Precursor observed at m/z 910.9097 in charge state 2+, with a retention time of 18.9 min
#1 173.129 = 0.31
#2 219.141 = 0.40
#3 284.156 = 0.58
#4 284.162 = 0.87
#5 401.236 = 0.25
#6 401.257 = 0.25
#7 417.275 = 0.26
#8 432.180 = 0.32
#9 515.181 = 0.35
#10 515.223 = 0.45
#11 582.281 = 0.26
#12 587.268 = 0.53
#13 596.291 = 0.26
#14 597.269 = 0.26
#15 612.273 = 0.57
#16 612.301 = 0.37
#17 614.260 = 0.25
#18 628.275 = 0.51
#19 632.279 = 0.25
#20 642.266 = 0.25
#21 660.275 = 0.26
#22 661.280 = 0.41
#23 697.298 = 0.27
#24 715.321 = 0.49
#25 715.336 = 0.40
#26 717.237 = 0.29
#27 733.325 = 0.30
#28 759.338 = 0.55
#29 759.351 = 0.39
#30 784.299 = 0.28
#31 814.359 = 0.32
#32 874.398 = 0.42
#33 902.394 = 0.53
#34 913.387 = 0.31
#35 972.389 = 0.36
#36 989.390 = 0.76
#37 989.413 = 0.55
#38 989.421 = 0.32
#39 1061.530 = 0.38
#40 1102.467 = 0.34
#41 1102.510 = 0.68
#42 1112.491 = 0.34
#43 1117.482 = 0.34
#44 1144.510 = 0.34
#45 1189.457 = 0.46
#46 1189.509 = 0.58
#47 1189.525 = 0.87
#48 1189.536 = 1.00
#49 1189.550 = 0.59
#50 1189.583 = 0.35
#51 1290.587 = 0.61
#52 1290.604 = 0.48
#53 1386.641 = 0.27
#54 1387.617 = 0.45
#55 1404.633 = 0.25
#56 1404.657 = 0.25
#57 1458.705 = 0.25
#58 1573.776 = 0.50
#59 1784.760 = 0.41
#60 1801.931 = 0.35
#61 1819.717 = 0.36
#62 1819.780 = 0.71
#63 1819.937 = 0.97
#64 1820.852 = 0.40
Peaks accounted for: 173.129 a2; 284.162 b3-H2O; 515.181 int DDFH; 612.273 y6; 614.260 b6-H2O; 632.279 b6; 759.338 y7; 874.398 y8; 902.394 p-NH3^2+; 972.389 y9-NH3; 989.390 y9; 1102.467 y10; 1189.509 y11; 1290.587 y12; 1386.641 y13-H2O; 1387.617 y13-NH3; 1404.633 y13
Ranking: {"VTTDNTSLDDFHVNGGE": 0.99}
PTMs: none
Formula: C75H113N21O32
Calculated monoisotopic mass: 1819.7861 Da
Precursor mass error: +10.3 ppm
Bonds covered: 8 of 16
Stretches of unproven order: V1-D4, H12-E17

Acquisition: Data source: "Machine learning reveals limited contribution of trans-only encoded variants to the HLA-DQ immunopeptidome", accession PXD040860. The sample was sourced from Homo sapiens. Conditions of this sample: run type: fraction series; strain: IHW09063; material: HLA-homozygous B lymphoblastoid cells; medium: RPMI with 15% fetal bovine serum and sodium pyruvate; extract: HLA-DQ-bound peptides (SPVL3 antibody affinity eluate); fraction: RP-HPLC fraction 20. The workflow contained no protease digestion step. Spectra from TripleTOF 5600.